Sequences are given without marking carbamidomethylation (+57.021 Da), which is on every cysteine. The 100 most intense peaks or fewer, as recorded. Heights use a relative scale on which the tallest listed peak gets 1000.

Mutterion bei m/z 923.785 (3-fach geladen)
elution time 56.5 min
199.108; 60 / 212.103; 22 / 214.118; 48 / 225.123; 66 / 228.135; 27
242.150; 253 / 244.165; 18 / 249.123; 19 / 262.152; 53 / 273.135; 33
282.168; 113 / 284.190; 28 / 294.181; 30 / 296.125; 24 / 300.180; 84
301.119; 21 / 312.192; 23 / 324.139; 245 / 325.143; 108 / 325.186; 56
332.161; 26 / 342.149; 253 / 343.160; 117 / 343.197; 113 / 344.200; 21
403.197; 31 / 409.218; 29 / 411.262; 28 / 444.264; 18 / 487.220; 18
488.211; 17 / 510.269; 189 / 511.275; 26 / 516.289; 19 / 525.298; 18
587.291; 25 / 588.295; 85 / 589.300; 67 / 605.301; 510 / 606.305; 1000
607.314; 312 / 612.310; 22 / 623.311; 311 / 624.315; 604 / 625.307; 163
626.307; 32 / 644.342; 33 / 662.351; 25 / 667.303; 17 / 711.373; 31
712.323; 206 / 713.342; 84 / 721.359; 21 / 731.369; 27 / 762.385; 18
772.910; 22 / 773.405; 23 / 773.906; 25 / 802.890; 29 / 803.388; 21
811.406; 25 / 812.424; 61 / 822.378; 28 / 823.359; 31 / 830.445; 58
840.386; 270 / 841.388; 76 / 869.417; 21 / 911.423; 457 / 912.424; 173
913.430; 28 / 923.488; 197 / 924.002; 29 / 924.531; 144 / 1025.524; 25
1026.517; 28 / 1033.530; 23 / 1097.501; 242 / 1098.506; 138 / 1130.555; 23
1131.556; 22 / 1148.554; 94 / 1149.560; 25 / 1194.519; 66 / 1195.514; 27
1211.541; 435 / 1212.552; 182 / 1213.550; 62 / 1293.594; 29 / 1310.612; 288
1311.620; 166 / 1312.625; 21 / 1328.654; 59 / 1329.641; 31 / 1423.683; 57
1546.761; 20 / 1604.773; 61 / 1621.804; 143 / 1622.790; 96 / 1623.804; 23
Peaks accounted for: 262.152 is y(2), 409.218 is y(3), 510.269 is y(4), 712.323 is y(6), 840.386 is y(7), 911.423 is y(8), 1097.501 is y(9), 1211.541 is y(10), 1310.612 is y(11), 1423.683 is y(12), 1621.804 is y(14), 811.406 is y(14)++, 242.150 is b(2), 343.197 is b(3), 662.351 is b(6), 1033.530 is b(10), 1148.554 is b(11), 822.378 is y(7)-H2O, 823.359 is y(7)-NH3, 1194.519 is y(10)-NH3, 1293.594 is y(11)-NH3, 1604.773 is y(14)-NH3, 802.890 is y(14)-NH3++, 225.123 is b(2)-NH3, 325.186 is b(3)-H2O, 644.342 is b(6)-H2O, 731.369 is b(7)-H2O, 830.445 is b(8)-H2O, 1130.555 is b(11)-H2O, 1329.641 is b(13)-NH3, 199.108 is int PT, 214.118 is int VN, 249.123 is int TF, 294.181 is int PTI-H2O, 312.192 is int PTI, 411.262 is int PTIV, 344.200 is b(3) iso1, 511.275 is y(4) iso1, 803.388 is y(14)-NH3++ iso1, 841.388 is y(7) iso1, 912.424 is y(8) iso1, 913.430 is y(8) iso2, 1098.506 is y(9) iso1, 1131.556 is b(11)-H2O iso1, 1149.560 is b(11) iso1, 1195.514 is y(10)-NH3 iso1, 1212.552 is y(10) iso1, 1213.550 is y(10) iso2, 1311.620 is y(11) iso1, 1312.625 is y(11) iso2
Candidate sequences: {"IQTFTASVNADPTIVNWAQSDTFSR": 0.99}
Chemical formula: C122H185N33O41 | Theoretical neutral mass: 2768.3406 Da | Bonds covered: 15 of 24 | Source protein: Lipoprotein (MXAN_2660, Q1D8Z4) | Protein positions: 484-508 | Organism: Myxococcus xanthus | Measured neutral mass: 2768.333 Da | Order taken from the database: I1-Q2, F4-A6, S7-A10, P12-T13, S20-D21, S24-R25

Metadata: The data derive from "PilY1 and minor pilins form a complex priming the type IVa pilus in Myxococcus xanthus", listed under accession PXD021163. Species of origin: Myxococcus xanthus DK 1622. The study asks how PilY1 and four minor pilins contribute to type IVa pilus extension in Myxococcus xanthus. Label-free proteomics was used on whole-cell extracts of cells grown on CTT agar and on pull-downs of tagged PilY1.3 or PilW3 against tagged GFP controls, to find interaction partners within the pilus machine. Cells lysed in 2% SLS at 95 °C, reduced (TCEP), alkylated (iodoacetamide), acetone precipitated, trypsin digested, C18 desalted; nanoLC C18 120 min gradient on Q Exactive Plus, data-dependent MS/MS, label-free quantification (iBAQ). Conditions of this sample: strain: DK1622 derivative. enzyme=trypsin.